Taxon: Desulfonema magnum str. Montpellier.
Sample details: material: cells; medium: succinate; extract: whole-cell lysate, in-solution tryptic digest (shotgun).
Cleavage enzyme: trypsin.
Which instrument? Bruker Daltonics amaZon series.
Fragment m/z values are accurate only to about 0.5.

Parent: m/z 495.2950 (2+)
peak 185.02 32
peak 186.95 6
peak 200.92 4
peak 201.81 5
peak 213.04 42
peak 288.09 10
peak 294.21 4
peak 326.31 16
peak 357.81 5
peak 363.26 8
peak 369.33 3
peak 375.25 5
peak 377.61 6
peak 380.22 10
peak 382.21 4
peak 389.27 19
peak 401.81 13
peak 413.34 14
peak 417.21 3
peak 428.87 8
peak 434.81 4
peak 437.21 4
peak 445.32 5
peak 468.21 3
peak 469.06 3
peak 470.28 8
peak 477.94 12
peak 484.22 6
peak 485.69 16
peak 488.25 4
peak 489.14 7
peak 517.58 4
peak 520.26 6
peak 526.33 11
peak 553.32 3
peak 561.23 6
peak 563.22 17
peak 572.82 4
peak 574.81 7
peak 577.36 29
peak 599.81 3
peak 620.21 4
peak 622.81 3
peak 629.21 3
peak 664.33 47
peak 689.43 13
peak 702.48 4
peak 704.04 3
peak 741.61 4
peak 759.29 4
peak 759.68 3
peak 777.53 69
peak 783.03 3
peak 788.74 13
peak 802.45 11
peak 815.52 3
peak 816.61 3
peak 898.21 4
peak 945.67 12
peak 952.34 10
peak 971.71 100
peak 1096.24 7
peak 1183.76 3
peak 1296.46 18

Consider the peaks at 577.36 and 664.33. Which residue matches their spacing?
The residue mass of serine (S) is 87.03, which matches the gap of 86.97.

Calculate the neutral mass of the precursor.
By the relation M = (m/z − 1.00728) × 2, M is 988.575 Da.

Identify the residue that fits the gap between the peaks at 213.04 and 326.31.
The gap equals 113.27 and corresponds to leucine or isoleucine (L/I), which has a residue mass of 113.08.

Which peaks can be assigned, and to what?
y2 at 288.09, y4 at 520.26, y5 at 577.36, y6 at 664.33, y7 at 777.53, y7(2+) at 389.27, b2 at 213.04, b3 at 326.31, b4 at 413.34, b5 at 470.28, b7 at 702.48, b8 at 815.52, y7-H2O at 759.29, y7-H2O(2+) at 380.22, b6-H2O at 553.32, a2 at 185.02

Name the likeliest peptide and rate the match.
{"VLLSGTMLR": "99%"}

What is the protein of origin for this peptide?
sulfate adenylyltransferase (sat, A0A975BU56), residues 372 to 380.

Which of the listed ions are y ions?
y2, y4, y5, y6 and y7.